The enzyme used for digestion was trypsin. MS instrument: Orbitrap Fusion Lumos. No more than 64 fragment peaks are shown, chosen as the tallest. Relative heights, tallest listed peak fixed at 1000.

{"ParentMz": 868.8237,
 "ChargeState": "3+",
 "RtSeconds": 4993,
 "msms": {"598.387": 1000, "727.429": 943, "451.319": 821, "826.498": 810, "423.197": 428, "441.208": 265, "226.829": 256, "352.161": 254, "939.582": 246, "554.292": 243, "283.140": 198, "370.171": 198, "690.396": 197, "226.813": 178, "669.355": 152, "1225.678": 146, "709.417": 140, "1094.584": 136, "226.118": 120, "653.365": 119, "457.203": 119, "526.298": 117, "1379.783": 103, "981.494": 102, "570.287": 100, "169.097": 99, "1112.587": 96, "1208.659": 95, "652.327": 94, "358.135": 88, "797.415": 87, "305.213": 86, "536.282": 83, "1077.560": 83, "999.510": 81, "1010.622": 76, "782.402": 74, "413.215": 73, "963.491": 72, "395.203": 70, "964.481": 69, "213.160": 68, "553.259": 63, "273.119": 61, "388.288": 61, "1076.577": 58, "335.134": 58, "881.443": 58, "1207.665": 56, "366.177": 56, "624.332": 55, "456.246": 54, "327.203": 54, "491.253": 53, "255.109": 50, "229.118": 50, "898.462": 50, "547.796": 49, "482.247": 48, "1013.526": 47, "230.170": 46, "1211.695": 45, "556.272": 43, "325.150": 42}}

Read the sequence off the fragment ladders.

Precursor at m/z 868.8237 and 3+, hence neutral mass 2603.449 Da.

Reading the y ions from the C-terminus, with water plus a proton (19.018) as the start:
y1 451.319: +432.301 = K(+304.21)
y2 598.387: +147.068 = F
y3 727.429: +129.042 = E
y4 826.498: +99.069 = V
y5 939.582: +113.084 = L/I
y6 1010.622: +71.040 = A
y 1211.695: +201.073 = tentatively N + S, order unknown
y 1379.783: +168.088 = tentatively A + P, order unknown
MH+ minus the last y ion: 1224.67 = an unread stretch

b series | from N-terminus | start H+ (1.007):
b2 213.160: +212.153 = tentatively L/I + V, order unknown
b3 327.203: +114.043 = N
b4 456.246: +129.043 = E
b5 570.287: +114.041 = N
b6 669.355: +99.068 = V
b7 797.415: +128.060 = Q
b8 898.462: +101.047 = T
b9 999.510: +101.048 = T
b10 1112.587: +113.077 = L/I
b11 1225.678: +113.091 = L/I

Putting the steps together: {212.153}NENVQTTLL{168.088}{201.073}ALVEFK[TMTpro]. This is not a full sequence. Leu and Ile weigh the same, so both are written L.

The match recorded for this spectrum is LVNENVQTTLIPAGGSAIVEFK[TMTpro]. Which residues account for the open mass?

Gap 212.153 -> LV (212.152)
Gap 168.088 -> PA (168.090)
Gap 201.073 -> GGS (201.075)
Peptide mass: 2603.450 Da (calculated).

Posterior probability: 99%
Fragment ions:
m/z 169.097: internal-PA
m/z 213.160: b2
m/z 226.118: internal-PAG
m/z 229.118: internal-VE
m/z 273.119: internal-AGGS
m/z 283.140: internal-PAGG
m/z 305.213: whole tag
m/z 327.203: b3
m/z 358.135: internal-NEN
m/z 370.171: internal-PAGGS
m/z 441.208: internal-PAGGSA
m/z 451.319: y1
m/z 456.246: b4
m/z 457.203: internal-VNEN
m/z 553.259: b5-NH3
m/z 570.287: b5
m/z 598.387: y2
m/z 652.327: b6-NH3
m/z 669.355: b6
m/z 690.396: y11^2
m/z 709.417: y3-H2O
m/z 727.429: y3
m/z 797.415: b7
m/z 826.498: y4
m/z 881.443: b8-NH3
m/z 898.462: b8
m/z 939.582: y5
m/z 981.494: b9-H2O
m/z 999.510: b9
m/z 1010.622: y6
m/z 1094.584: b10-H2O
m/z 1112.587: b10
m/z 1207.665: b11-H2O
m/z 1208.659: b11-NH3
m/z 1211.695: y9
m/z 1225.678: b11
m/z 1379.783: y11